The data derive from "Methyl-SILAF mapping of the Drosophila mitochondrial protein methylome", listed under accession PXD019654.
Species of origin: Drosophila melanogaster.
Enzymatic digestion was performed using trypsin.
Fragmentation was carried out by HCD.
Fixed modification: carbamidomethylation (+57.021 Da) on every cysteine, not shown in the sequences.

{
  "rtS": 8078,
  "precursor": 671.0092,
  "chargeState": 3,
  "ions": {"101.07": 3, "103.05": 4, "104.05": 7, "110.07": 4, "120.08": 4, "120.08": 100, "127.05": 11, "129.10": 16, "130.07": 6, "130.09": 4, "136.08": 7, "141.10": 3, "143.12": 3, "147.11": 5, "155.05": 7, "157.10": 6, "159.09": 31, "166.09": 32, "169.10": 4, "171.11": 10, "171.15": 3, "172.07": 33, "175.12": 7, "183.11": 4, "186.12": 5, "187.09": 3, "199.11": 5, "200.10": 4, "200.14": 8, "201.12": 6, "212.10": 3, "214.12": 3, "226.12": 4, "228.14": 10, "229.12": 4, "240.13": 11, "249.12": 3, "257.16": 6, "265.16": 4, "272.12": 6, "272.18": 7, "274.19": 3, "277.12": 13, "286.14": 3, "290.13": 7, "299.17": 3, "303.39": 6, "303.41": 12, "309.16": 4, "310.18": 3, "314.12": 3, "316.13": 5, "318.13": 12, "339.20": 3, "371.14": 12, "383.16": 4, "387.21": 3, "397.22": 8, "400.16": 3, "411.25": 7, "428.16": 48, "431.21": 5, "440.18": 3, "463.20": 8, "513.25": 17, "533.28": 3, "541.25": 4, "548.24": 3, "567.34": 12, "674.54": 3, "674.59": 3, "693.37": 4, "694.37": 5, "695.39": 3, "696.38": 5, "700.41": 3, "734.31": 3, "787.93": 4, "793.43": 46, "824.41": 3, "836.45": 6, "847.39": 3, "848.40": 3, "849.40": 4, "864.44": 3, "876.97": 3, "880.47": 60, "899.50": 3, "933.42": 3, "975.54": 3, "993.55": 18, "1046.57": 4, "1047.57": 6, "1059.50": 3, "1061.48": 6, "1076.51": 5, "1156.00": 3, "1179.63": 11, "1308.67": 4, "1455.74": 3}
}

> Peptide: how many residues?
18 residues long.

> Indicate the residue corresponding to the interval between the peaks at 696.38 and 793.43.
Gap 97.05: proline (P), residue mass 97.05.

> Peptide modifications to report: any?
No, there is none to report.

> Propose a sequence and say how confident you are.
GNIDGVFEWISPEGVHVR - very high, 99%

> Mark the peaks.
  175.12 y(1)+
  274.19 y(2)+
  411.25 y(3)+
  567.34 y(5)+
  696.38 y(6)+
  793.43 y(7)+
  397.22 y(7)++
  880.47 y(8)+
  993.55 y(9)+
  1179.63 y(10)+
  1308.67 y(11)+
  1455.74 y(12)+
  172.07 b(2)+
  975.54 y(9)-H2O+
  155.05 b(2)-NH3+
  383.16 b(4)-NH3+
  440.18 b(5)-NH3+
  257.16 a(3)+
  129.10 int GV-CO
  157.10 int GV
  183.11 int IS-H2O
  200.14 int NI-CO
  201.12 int IS
  228.14 int NI
  229.12 int ID
  249.12 int FE-CO
  272.12 int DGV
  277.12 int FE
  286.14 int IDG
  316.13 int EW
  387.21 int WIS
  463.20 int FEW
  110.07 Imm-H
  120.08 Imm-F
  159.09 Imm-W

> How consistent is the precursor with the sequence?
The theoretical value, m/z 671.0059, yields a relative error of +4.9 ppm.

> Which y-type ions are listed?
y1, y2, y3, y5, y6, y7, y8, y9, y10, y11 and y12.

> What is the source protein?
Larval cuticle protein 3 (Lcp3, P07188), residues 54 to 71.